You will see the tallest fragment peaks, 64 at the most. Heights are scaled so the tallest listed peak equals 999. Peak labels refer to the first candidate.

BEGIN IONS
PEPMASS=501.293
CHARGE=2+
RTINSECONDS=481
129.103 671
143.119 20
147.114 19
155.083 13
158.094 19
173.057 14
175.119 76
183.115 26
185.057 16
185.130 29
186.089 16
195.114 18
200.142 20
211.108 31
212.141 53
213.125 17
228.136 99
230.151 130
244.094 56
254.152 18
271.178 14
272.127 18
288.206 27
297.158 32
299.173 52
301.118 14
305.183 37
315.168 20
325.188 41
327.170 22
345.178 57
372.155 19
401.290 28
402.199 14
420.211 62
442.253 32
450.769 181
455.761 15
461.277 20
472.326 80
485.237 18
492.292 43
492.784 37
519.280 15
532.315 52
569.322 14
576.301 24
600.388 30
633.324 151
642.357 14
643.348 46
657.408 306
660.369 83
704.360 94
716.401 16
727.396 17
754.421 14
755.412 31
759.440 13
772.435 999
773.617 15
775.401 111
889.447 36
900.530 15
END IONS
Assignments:
- y1 +R, 175.119
- y2 +L, 288.206
- y3 +I, 401.290
- y4 +A, 472.326
- y5 +Q, 600.388
- y6 +G, 657.408
- y7 +N[Deamidated], 772.435
- y8 +K, 900.530
- y8++, 450.769
- b2 +TK, 230.151
- b3 +N[Deamidated], 345.178
- b4 +G, 402.199
- y1-NH3, 158.094
- y2-NH3, 271.178
- y7-NH3, 755.412
- y8-NH3++, 442.253
- b2-H2O, 212.141
- b2-NH3, 213.125
- b3-H2O, 327.170
- prec-H2O++, 492.292
- prec-NH3++, 492.784
- N[Deamidated]G internal, 173.057
- AI internal, 185.130
- GQ internal, 186.089
- N[Deamidated]GQ internal, 301.118
- N[Deamidated]GQA internal, 372.155
Candidate sequences:
* TKN[Deamidated]GQAILR 0.99
Molecular formula: C42H76N14O14
Theoretical neutral mass: 1000.5665 Da
Bond coverage: 8 of 8
From protein: Large ribosomal subunit protein bL34 (rpmH, A0A4P6HLN0)
Protein positions: 25-33
Measured neutral mass: 1000.571 Da

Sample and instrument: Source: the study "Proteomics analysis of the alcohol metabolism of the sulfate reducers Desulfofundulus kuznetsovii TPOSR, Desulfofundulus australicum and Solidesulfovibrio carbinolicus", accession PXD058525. Label-free proteomics of sulfate-reducing bacteria grown on different alcohols as electron donors, with lactate as a non-alcohol control, to identify the alcohol dehydrogenases and aldehyde oxidoreductases used. Desulfofundulus kuznetsovii TPOSR was grown on methanol, ethanol, propanediols, butanol, pentanol and heptanol, with and without cobalt and vitamin B12. Desulfofundulus australicum and Solidesulfovibrio carbinolicus were grown on methanol, ethanol and lactate, in biological triplicates. Experimental condition: material: cells; genotype: wild type; treatment: electron donor: ethanol; dose: 20 mM; medium: sulfate basal medium with cobalt and vitamin B12; time: mid-exponential phase. Enzyme: trypsin. Recorded with HCD fragmentation (instrument: Orbitrap Exploris 480).